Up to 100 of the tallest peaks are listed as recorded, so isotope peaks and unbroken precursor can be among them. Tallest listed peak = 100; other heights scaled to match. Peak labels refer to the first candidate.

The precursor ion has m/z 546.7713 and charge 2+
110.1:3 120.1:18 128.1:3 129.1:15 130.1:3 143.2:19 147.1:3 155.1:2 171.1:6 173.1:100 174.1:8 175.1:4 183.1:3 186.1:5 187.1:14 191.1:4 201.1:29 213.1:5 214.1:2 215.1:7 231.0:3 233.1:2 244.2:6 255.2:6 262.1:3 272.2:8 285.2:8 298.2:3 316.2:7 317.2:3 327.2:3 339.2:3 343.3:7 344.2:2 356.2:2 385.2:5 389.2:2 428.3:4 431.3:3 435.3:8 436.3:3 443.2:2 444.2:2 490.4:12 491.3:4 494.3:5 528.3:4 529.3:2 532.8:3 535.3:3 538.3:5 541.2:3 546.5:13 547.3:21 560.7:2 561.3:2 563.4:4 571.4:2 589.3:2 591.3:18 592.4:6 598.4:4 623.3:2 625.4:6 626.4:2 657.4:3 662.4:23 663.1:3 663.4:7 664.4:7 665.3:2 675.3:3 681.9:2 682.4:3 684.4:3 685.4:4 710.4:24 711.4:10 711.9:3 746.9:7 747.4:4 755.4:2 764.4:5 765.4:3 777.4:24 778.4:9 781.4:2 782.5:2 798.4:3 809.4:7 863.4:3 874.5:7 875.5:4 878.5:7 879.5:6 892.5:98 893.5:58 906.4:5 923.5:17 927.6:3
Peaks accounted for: 120.1 = imm F; 173.1 = a2; 175.1 = y1; 183.1 = b2-H2O; 201.1 = b2; 255.2 = y2-NH3; 272.2 = y2; 298.2 = b3-H2O; 316.2 = b3; 343.3 = y3; 431.3 = b4; 490.4 = y4; 491.3 = y4+i; 591.3 = y5; 592.4 = y5+i; 662.4 = y6; 777.4 = y7; 778.4 = y7+i; 892.5 = y8; 893.5 = y8+i
Candidates, best first:
* TVDDATFAPR, probability 99%
Modified residues: none
Calculated mass: 1091.5247 Da
Precursor error: +3.0 ppm
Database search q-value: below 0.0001
Source protein: LTD domain-containing protein (Nmar_0616, A9A383)
Location: 975-984
Neutral mass: 1091.528 Da
Residues whose order the peaks leave open: T1-V2

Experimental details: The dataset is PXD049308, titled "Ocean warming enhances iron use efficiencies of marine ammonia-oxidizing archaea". The sample was obtained from Nitrosopumilus maritimus SCM1. The study asks how growth temperature and iron availability interact to shape iron requirements and iron use efficiency in the marine ammonia-oxidizing archaeon Nitrosopumilus maritimus SCM1. Cultures were grown at 23, 27 and 32 °C under low-iron (250 nM) and high-iron (1.25 µM) conditions, and whole-cell proteomes were compared. Enzyme used for proteolysis: trypsin. The instrument in this experiment was Orbitrap Fusion. MS2 resolution: low (0.5 m/z tolerance).